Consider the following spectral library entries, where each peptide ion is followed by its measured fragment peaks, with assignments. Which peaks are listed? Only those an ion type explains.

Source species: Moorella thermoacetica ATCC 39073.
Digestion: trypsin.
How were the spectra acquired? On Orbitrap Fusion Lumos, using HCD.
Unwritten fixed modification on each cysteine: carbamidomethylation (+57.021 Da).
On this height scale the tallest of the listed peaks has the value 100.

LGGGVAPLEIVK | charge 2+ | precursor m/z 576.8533
mz:129.102 int:36 y1-H2O
mz:130.087 int:17 y1-NH3
mz:143.118 int:14 a2
mz:147.113 int:32 y1
mz:171.113 int:27 b2
mz:228.134 int:16 b3
mz:271.139 int:20 GGGV internal
mz:285.155 int:18 b4
mz:340.187 int:18 PLE internal
mz:453.270 int:20 PLEI internal
mz:665.398 int:22 b8
mz:698.446 int:88 y6
mz:769.482 int:100 y7
mz:868.555 int:12 y8
mz:925.576 int:14 y9
mz:982.595 int:32 y10
mz:1039.617 int:65 y11
Conf.: 99%

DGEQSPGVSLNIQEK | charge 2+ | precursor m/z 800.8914
mz:173.056 int:7 b2
mz:198.087 int:5 QS-H2O internal
mz:216.099 int:7 QS internal
mz:228.134 int:6 LN internal
mz:240.098 int:11 EQ-H2O internal
mz:258.109 int:11 EQ internal
mz:258.145 int:5 y2-H2O
mz:274.104 int:5 a3
mz:276.156 int:5 y2
mz:284.089 int:8 b3-H2O
mz:302.098 int:23 b3
mz:315.167 int:5 SLN internal
mz:341.181 int:5 SPGV internal
mz:386.202 int:9 y3-H2O
mz:387.188 int:10 y3-NH3
mz:404.213 int:10 y3
mz:430.158 int:10 b4
mz:499.178 int:11 b5-H2O
mz:500.164 int:8 b5-NH3
mz:517.192 int:12 b5
mz:517.292 int:8 y4
mz:542.802 int:8 y10²⁺
mz:568.308 int:7 PGVSLN internal
mz:631.343 int:14 y5
mz:744.420 int:8 y6
mz:831.458 int:36 y7
mz:930.534 int:6 y8
mz:987.545 int:16 y9
mz:1067.581 int:10 y10-NH3
mz:1084.601 int:100 y10
mz:1171.635 int:24 y11
Conf.: 99%